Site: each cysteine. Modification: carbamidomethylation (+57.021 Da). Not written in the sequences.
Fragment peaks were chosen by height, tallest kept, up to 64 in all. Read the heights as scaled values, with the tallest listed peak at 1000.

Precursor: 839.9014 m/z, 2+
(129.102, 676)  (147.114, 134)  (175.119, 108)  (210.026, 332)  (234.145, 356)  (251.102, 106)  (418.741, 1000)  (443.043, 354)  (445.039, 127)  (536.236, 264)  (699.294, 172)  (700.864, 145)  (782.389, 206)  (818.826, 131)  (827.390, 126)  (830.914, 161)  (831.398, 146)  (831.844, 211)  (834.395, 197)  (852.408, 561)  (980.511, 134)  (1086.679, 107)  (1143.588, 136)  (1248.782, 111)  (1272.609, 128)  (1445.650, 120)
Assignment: DYKEYKPYKDDSK
Conf.: firm, 99%
Modifications: none; Calculated monoisotopic mass: 1677.7886 Da; Matched intensity: 58%; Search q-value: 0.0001; Protein: Bcl-2-associated transcription factor 1 (Bclaf1, Q8K019); Protein positions: 727-739; Order not fixed by the main ion series: P7-D11
Peak annotations:
(129.102, 676)[y1-18]  (147.114, 134)[y1]  (175.119, 108)[n/a]  (210.026, 332)[n/a]  (234.145, 356)[y2]  (251.102, 106)[a2]  (418.741, 1000)[n/a]  (443.043, 354)[n/a]  (445.039, 127)[n/a]  (536.236, 264)[b4]  (699.294, 172)[b5]  (700.864, 145)[y11(2+)]  (782.389, 206)[y12(2+)]  (818.826, 131)[n/a]  (827.390, 126)[b6]  (830.914, 161)[n/a]  (831.398, 146)[precursor-17(2+)]  (831.844, 211)[n/a]  (834.395, 197)[y7-18]  (852.408, 561)[y7]  (980.511, 134)[y8]  (1086.679, 107)[n/a]  (1143.588, 136)[y9]  (1248.782, 111)[n/a]  (1272.609, 128)[y10]  (1445.650, 120)[b11]

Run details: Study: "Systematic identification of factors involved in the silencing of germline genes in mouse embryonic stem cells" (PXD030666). Species of origin: Mus musculus. Lysis in Tris/NaCl/Triton buffer with sonication; anti-USP7 immunoprecipitation on Protein A/G magnetic beads; SDS elution; trypsin digestion; nanoLC-MS/MS on EASY-nLC 1000 coupled to a Q Exactive Plus. Conditions of this sample: material: embryonic stem cells; genotype: Usp7 knockout; treatment: anti-USP7 immunoprecipitation; extract: USP7 immunoprecipitate. Peptides were generated by digestion with trypsin. Measurements were performed with Q Exactive Plus as the instrument.